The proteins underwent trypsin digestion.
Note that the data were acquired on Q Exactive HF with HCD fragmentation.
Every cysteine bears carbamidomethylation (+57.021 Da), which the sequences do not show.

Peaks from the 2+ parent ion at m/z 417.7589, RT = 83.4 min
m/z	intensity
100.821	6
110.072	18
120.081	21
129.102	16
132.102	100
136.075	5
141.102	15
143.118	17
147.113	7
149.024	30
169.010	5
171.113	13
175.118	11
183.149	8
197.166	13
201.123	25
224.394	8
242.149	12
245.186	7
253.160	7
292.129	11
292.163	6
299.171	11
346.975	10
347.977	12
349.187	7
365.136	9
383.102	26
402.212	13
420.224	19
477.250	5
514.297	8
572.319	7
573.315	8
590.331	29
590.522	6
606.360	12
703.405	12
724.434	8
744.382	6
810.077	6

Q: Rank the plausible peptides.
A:
- KYQIGLL 0.90

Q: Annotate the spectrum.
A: {"132.102": "y1", "245.186": "y2", "292.163": "b2", "420.224": "b3", "590.331": "b5", "703.405": "b6", "402.212": "b3-H2O", "572.319": "b5-H2O", "299.171": "int QIG", "136.075": "imm(Y)"}

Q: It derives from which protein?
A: Cytochrome b5 domain-containing protein 1 (CHLRE_09g403200v5, A0A2K3DCN8), residues 117 to 123.

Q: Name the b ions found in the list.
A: b2, b3, b5 and b6.

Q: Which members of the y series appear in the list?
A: y1 and y2.

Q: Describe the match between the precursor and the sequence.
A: Error in ppm: +2.6 (calculated m/z 417.7578).